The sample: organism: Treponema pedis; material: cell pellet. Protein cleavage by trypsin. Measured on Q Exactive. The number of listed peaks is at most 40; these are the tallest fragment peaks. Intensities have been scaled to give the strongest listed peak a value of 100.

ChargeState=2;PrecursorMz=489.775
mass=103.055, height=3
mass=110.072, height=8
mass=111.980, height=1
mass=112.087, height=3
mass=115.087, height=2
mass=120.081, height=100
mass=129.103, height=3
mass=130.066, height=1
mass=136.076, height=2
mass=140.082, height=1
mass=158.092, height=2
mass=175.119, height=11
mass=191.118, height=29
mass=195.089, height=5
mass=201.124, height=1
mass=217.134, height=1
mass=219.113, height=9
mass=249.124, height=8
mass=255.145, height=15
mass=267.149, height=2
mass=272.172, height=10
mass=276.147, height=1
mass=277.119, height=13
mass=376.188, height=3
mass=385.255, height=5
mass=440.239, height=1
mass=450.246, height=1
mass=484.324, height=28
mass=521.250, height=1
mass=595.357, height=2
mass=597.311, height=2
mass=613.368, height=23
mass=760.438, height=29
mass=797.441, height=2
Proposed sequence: AFFEVLPR (99%)
PTMs: none
Chemical formula: C48H71N11O11
Monoisotopic mass: 977.5335 Da
Backbone bonds with an ion: 6 of 7
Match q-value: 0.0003
Protein match: GAF domain/HD (TPE_2383, S5ZQC7)
Position in protein: 399-406
Peaks accounted for: 112.087 R-NH3 immonium; 120.081 F immonium; 158.092 y1-NH3; 175.119 y1; 191.118 a2; 219.113 b2; 249.124 internal FE-CO; 255.145 y2-NH3; 272.172 y2; 277.119 internal FE; 376.188 internal FEV; 385.255 y3; 484.324 y4; 595.357 y5-H2O; 613.368 y5; 760.438 y6